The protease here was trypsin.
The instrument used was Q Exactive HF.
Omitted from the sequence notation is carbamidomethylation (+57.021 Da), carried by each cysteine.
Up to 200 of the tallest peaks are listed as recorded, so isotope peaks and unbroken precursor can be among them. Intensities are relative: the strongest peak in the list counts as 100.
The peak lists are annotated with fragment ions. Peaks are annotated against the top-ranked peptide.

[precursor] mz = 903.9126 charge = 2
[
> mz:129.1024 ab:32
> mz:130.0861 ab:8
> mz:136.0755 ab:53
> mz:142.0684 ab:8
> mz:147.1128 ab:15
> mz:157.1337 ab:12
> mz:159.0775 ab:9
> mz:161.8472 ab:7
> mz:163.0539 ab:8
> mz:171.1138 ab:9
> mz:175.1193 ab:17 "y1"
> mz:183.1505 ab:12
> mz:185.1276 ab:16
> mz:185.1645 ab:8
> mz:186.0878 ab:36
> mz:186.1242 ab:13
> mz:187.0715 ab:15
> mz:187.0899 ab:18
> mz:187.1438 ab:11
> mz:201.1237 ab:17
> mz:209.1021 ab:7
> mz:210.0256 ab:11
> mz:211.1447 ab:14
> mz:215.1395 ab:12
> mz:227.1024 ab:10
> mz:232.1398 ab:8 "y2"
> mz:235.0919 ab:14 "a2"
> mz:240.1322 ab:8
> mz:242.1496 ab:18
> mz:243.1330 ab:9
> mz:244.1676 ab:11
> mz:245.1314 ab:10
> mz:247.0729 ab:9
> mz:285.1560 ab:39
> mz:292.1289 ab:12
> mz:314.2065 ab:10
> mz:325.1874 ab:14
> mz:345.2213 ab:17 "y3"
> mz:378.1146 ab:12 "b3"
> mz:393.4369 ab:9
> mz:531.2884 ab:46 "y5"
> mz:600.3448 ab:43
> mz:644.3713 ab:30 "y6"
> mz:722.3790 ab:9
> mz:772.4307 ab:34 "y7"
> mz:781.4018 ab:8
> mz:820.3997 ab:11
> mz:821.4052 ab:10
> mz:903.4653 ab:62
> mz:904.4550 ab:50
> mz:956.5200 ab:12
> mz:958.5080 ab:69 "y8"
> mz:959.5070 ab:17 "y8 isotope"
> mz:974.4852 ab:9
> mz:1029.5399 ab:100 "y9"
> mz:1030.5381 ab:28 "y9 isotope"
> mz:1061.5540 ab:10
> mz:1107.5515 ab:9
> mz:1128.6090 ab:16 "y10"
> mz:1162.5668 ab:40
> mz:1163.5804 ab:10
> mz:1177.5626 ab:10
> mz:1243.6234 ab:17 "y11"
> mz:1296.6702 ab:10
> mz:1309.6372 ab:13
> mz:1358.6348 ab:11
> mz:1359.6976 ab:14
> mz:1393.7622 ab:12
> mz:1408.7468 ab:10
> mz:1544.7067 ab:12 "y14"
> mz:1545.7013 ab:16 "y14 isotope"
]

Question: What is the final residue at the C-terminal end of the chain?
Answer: The residue is arginine (R).

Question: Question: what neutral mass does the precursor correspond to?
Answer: 1805.811 Da, where the mass equals 2 times (m/z − 1.00728).

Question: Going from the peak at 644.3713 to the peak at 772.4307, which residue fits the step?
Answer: Gap 128.0594: glutamine (Q), residue mass 128.0586.

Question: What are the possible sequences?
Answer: MMDADDVAWQIGELGR, probability 99%